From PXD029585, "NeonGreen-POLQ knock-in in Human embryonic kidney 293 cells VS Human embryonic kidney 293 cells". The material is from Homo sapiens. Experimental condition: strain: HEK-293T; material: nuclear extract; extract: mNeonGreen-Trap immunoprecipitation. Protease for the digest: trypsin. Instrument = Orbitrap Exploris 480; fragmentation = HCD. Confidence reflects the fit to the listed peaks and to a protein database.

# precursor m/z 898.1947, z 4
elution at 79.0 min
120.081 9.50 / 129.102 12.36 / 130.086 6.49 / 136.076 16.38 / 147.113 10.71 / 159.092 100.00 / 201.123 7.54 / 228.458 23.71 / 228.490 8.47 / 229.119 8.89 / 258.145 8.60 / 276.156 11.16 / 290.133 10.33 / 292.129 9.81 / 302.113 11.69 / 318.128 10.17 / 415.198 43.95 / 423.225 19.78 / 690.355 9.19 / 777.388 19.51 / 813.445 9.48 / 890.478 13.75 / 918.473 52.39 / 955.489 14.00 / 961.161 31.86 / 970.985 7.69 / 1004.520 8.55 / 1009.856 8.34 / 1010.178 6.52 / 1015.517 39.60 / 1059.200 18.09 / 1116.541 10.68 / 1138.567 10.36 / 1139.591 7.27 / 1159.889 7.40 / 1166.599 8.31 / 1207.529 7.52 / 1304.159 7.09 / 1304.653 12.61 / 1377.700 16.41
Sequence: LDWMYQGPGGMVNRDEYLLGRPIDKYVFEK
Reliability: very likely, 90%
Competing matches: none
PTMs: none
Elemental formula: C164H245N41O46S2
Calculated mass: 3588.7534 Da
Backbone bonds with an ion: 9 of 29
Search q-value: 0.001
From protein: Pre-mRNA-splicing factor CWC25 homolog (CWC25, Q9NXE8)
Protein positions: 70-99
Protein's organism: Homo sapiens
Stretches of unproven order: L1-D2, G7-D24, K25-V27
Fragment matches:
147.113	y1
276.156	y2
423.225	y3
813.445	y6
918.473	y24^3
961.161	y25^3
1015.517	y26^3
1059.200	y27^3
229.119	b2
415.198	b3
129.102	y1-18
130.086	y1-17
258.145	y2-18
201.123	a2
290.133	internal-WM-28
292.129	internal-YQ
302.113	internal-DW
318.128	internal-WM
120.081	imm. F
136.076	imm. Y
159.092	imm. W